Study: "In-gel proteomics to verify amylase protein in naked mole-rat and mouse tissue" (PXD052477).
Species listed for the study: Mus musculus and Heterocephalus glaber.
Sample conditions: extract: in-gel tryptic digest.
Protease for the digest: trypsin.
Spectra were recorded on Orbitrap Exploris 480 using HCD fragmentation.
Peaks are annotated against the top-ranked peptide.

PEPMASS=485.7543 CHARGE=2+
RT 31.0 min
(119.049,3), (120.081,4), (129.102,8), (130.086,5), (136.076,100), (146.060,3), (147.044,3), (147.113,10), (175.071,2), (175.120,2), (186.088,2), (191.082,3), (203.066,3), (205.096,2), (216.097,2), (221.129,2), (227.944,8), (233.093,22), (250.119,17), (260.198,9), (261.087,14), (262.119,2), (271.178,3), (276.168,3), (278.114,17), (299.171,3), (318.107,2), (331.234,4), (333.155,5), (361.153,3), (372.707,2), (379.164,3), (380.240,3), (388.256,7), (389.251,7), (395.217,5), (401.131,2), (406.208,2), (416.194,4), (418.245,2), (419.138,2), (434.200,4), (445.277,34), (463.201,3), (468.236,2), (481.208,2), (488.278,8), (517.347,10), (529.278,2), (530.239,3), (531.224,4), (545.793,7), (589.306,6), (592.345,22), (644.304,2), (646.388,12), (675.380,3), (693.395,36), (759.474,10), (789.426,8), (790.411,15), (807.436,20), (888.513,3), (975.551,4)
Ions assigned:
| m/z | ion |
|---|---|
| 147.113 | y1 |
| 260.198 | y2 |
| 331.234 | y3 |
| 388.256 | y4 |
| 445.277 | y5 |
| 592.345 | y6 |
| 693.395 | y7 |
| 807.436 | y8 |
| 278.114 | b2 |
| 379.164 | b3 |
| 129.102 | y1-H2O |
| 130.086 | y1-NH3 |
| 675.380 | y7-H2O |
| 789.426 | y8-H2O |
| 790.411 | y8-NH3 |
| 395.217 | y8-H2O²⁺ |
| 261.087 | b2-NH3 |
| 361.153 | b3-H2O |
| 250.119 | a2 |
| 186.088 | GGA internal |
| 205.096 | FG internal |
| 216.097 | NT internal |
| 262.119 | FGG internal |
| 299.171 | GGAL internal |
| 333.155 | FGGA internal |
| 120.081 | Imm-F |
| 136.076 | Imm-Y |
Peptide: YNTFGGALK, probability 0.99
PTMs: none
Elemental formula: C45H67N11O13
Precursor mass error: +2.1 ppm
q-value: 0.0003
Precursor neutral mass: 969.494 Da
Apparently also in the isolation window: NYSDSELEKITR/3 at m/z 485.58, with y1 175.120, y2 276.168, y3 389.251, y4 517.347, y5 646.388, y6 759.474, y7 888.513, y8 975.551